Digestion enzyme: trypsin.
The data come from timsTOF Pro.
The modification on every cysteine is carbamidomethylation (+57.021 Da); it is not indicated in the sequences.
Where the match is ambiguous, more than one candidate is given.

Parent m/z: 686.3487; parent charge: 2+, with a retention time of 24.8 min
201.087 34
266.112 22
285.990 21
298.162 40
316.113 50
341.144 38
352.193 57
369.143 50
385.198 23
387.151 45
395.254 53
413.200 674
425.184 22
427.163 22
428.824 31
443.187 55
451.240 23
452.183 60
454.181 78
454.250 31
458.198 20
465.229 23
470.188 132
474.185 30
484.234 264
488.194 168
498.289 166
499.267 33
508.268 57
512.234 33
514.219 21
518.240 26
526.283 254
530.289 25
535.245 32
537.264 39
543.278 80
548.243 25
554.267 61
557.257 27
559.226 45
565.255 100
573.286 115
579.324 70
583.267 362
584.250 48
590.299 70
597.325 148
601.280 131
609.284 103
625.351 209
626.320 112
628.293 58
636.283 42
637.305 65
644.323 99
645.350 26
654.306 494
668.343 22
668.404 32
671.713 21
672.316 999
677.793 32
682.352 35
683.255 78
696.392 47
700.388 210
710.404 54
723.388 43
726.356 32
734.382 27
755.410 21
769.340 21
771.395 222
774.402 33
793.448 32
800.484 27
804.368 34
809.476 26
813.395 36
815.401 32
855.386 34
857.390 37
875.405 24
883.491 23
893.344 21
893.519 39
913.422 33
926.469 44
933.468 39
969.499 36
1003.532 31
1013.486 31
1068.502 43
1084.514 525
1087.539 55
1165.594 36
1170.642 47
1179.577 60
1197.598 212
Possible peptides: {"EGEATLAPSLDLVG": "99%"}
Modified residues: none | Formula: C59H98N14O23 | Calculated monoisotopic mass: 1370.6929 Da | Precursor error: -7.3 ppm | Measured neutral mass: 1370.683 Da | Specificity: one end was not made by the enzyme | Residues whose order the peaks leave open: E1-E3, P8-L10, V13-G14
Ions assigned:
b7 672.316
int. PSLD 413.200
b11 1084.514
b7-18 654.306
b6-18 583.267
int. PSLDL 526.283
b12 1197.598
y7 700.388
int. PSLDLV 625.351
b5 488.194
y5-18 498.289
b5-18 470.188
b6 601.280
a6 573.286
a7 644.323
b12-18 1179.577
b3 316.113
b4-18 369.143
b4 387.151
b10 969.499
int. EA 201.087